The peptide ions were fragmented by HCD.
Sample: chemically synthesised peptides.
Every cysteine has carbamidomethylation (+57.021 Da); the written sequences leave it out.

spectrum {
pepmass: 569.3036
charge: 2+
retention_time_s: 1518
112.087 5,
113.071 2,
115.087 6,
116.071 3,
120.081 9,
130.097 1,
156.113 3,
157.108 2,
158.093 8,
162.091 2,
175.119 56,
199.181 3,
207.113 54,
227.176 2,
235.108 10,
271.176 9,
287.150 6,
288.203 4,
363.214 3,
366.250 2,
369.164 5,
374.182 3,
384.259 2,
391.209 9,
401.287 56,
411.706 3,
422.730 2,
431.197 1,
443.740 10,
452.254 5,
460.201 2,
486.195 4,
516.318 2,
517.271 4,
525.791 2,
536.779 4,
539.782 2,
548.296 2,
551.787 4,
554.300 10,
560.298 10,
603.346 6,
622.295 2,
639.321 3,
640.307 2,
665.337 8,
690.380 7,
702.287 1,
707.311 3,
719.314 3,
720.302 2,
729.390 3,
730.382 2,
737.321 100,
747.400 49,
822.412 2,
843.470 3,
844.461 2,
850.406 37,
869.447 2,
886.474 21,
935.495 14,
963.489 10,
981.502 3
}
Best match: SFRGSSDLIR
Conf.: 99%
Formula: C48H80N16O16
Monoisotopic mass: 1136.5938 Da
Error: -1.0 ppm
Bonds covered: 9 of 9
Residues whose order the peaks leave open: none
Fragment annotation:
b7 737.32
y3 401.29
y1 175.12
a2 207.11
y7 747.40
b8 850.41
y8-NH3 886.47
a9 935.50
precursor-H2O²⁺ 560.30
y8-NH3²⁺ 443.74
b9 963.49
b2 235.11
b3 391.21
y2-NH3 271.18
imm. F 120.08
y1-NH3 158.09
y6 690.38
y5 603.35
imm. R-NH3 112.09
y8²⁺ 452.25
b7²⁺ 369.16
y2 288.20
y9-NH3²⁺ 517.27
int(LI-CO) 199.18
y7-H2O 729.39
b3-NH3 374.18
b7-H2O 719.31
a3 363.21
b7-NH3 720.30
y1-H2O 157.11
y3-NH3 384.26
a8 822.41
y9²⁺ 525.79
b6 622.30
int(LI) 227.18
y4 516.32